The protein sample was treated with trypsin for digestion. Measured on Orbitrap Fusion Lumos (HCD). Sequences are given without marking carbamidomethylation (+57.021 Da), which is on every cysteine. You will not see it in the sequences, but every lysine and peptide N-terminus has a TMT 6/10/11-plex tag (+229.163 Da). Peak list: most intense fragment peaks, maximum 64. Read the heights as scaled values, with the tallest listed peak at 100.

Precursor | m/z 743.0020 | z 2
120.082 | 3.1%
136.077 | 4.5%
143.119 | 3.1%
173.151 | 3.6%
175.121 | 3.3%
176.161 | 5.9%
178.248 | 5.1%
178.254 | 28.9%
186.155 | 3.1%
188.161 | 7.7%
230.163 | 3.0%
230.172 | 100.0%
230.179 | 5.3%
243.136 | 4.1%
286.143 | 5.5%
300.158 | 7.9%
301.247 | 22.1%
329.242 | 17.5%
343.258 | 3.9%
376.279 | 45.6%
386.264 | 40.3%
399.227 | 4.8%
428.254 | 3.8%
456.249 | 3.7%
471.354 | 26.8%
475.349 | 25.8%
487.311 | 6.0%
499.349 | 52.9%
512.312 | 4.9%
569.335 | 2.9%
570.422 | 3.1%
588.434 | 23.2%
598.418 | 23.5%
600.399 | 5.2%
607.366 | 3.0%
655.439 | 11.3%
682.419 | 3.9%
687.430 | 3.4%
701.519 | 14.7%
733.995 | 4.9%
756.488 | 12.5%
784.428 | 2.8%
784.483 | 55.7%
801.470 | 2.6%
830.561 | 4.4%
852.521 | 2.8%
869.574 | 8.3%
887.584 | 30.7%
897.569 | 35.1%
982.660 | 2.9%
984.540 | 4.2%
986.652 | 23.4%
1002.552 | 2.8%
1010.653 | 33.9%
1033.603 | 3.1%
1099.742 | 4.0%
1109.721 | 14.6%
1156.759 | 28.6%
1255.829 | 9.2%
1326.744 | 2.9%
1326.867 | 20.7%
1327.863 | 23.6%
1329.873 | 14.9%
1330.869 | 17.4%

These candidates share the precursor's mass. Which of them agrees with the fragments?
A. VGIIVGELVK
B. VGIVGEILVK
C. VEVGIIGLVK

(B)
The b and y ion matches total 12 for A, 18 for B and 8 for C.

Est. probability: 99%
What each peak is:
376.28 y1
475.35 y2
588.43 y3
701.52 y4
830.56 y5
887.58 y6
986.65 y7
1099.74 y8
1156.76 y9
329.24 b1
386.26 b2
499.35 b3
598.42 b4
655.44 b5
784.48 b6
897.57 b7
1010.65 b8
1109.72 b9
570.42 y3-H2O
869.57 y6-H2O
301.25 a1
471.35 a3
756.49 a6
982.66 a8
734.00 parent-H2O^2
243.14 internal EI
286.14 internal VGE
300.16 internal GEI
399.23 internal IVGE
230.17 intact tag